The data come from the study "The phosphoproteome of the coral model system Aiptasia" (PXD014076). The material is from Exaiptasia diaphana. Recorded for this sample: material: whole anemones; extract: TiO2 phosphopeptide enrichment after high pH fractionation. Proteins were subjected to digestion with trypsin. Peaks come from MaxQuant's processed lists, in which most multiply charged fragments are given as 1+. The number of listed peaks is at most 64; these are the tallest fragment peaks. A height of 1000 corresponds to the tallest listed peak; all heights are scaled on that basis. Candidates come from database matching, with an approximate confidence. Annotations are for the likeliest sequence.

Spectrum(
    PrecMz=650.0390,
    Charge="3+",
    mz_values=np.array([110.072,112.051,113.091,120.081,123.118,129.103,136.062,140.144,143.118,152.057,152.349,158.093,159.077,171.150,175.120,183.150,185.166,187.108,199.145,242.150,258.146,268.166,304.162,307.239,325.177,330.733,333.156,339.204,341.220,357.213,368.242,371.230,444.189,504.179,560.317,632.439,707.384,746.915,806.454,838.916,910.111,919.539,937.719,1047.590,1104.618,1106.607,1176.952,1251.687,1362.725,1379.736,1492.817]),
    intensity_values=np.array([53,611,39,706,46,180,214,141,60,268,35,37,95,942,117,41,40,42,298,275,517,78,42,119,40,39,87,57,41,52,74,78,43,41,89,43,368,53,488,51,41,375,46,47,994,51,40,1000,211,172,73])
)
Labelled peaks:
y1 +R: 175.12
y2 +E: 304.16
y4 +KQ: 560.32
y5 +F: 707.38
y6 +V: 806.45
y7 +L: 919.54
y8 +Q: 1047.59
y9 +G: 1104.62
y10 +F: 1251.69
y11 +Q: 1379.74
y12 +L: 1492.82
y12^2+: 746.92
b2 +VV: 199.15
b4 +SA: 357.21
y1-NH3: 158.09
y11-NH3: 1362.73
b3-H2O: 268.17
b4-H2O: 339.20
a2: 171.15
int(SA): 159.08
int(VS): 187.11
int(LQ): 242.15
int(VSA): 258.15
int(QFG): 333.16
int(VLQ): 341.22
int(SAVL): 371.23
imm. F: 120.08
ID: VVSAVLQFGQLVFKQER
Reliability: almost certain, 99%
Alternative assignments: none
Modifications: none
Molecular formula: C90H146N24O24
Mass error: +0.5 ppm
Intensity explained: 76%
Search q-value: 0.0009
Precursor neutral mass: 1947.095 Da